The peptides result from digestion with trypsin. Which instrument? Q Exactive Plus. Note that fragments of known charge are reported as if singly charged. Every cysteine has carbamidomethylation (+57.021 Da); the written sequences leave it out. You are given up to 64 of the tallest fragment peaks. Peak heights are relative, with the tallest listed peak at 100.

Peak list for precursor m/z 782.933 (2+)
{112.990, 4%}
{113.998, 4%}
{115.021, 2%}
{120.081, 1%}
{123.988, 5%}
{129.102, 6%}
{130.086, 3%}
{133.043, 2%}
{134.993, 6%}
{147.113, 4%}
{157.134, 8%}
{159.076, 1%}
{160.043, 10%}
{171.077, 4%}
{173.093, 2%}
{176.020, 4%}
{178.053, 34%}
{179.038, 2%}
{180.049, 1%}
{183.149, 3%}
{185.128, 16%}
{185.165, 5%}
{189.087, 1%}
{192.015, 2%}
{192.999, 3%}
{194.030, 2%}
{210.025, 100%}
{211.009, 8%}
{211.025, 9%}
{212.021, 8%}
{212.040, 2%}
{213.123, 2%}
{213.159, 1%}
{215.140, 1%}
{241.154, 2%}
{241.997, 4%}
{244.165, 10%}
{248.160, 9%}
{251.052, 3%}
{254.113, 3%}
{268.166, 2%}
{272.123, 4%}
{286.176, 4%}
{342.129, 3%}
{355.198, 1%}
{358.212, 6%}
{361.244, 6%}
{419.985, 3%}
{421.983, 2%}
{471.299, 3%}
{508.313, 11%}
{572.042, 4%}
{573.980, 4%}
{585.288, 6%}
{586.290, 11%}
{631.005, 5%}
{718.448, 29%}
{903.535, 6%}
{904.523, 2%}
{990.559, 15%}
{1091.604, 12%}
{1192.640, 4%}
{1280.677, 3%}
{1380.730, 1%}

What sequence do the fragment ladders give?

At charge 2+, a precursor m/z of 782.933 gives a neutral mass of 1563.851 Da.

y ions, from the C-terminus, starting at water plus a proton (19.018):
y1 147.113: +128.095 = K
y2 248.160: +101.047 = T
y3 361.244: +113.084 = L/I
y4 508.313: +147.069 = F
y6 718.448: +210.135 = a gap that fits L/I + P (order open)
y8 903.535: +185.087 = a gap that fits A + N, or G + Q (order open)
y9 990.559: +87.024 = S
y10 1091.604: +101.045 = T
y11 1192.640: +101.036 = T
y13 1380.730: +188.090 = a gap that fits S + T (order open)
From the end of the y ladder to the whole peptide (MH+): 184.13 = a gap that fits A + L/I (order open)

Here is the b series, read from the N-terminus and starting from a proton (1.007):
b2 185.128: +184.121 = a gap that fits A + L/I (order open)
b3 286.176: +101.048 = T

From b 286.176, y 1192.640 and the neutral mass: 87.05 = S

These steps get as far as <184.121>TSTTS<185.087><210.135>FLTK, leaving the gaps open. Any L could be I.

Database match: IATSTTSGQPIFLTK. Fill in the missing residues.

Gap 184.121 -> IA (184.121)
Gap 185.087 -> GQ (185.080)
Gap 210.135 -> PI (210.137)
Peptide mass: 1563.851 Da (calculated).

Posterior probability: 0.99
Matched peaks:
- imm F, 120.081
- y1-18, 129.102
- y1-17, 130.086
- y1, 147.113
- a2, 157.134
- b2, 185.128
- y2, 248.160
- b3-18, 268.166
- b3, 286.176
- b4-18, 355.198
- internal PIF, 358.212
- y3, 361.244
- internal PIFL, 471.299
- y4, 508.313
- y6, 718.448
- y8, 903.535
- y9, 990.559
- y10, 1091.604
- y11, 1192.640
- y13, 1380.730